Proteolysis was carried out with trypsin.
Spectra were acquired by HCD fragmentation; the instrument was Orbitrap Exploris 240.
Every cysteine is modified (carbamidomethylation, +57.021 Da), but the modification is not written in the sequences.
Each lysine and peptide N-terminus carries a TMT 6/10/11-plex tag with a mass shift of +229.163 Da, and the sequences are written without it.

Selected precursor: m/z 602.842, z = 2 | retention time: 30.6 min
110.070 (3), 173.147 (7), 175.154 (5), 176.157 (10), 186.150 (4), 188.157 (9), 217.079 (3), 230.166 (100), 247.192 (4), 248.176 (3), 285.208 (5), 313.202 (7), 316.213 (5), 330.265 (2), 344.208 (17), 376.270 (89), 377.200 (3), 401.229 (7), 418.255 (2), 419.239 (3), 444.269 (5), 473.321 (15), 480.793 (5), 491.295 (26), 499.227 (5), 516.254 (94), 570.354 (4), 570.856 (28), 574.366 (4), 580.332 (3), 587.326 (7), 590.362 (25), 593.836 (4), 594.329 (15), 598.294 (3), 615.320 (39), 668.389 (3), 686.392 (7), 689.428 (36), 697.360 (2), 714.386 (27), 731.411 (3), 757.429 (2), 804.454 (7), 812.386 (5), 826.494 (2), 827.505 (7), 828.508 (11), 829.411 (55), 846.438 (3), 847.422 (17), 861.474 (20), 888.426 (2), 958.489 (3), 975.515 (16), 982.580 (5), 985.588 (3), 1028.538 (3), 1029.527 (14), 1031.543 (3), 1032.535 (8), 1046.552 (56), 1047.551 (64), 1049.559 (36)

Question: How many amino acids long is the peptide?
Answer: Peptide length = 7 residues.

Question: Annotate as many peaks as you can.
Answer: 376.270 -> y1 +K, 491.295 -> y2 +D, 590.362 -> y3 +V, 689.428 -> y4 +V, 804.454 -> y5 +D, 861.474 -> y6 +G, 344.208 -> b1 +N, 401.229 -> b2 +G, 516.254 -> b3 +D, 615.320 -> b4 +V, 714.386 -> b5 +V, 829.411 -> b6 +D, 499.227 -> b3-NH3, 598.294 -> b4-NH3, 697.360 -> b5-NH3, 812.386 -> b6-NH3, 316.213 -> a1, 587.326 -> a4, 686.392 -> a5, 593.836 -> parent-H2O++, 594.329 -> parent-NH3++, 230.166 -> cleaved tag

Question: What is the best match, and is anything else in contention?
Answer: NGDVVDK (confidence 0.99)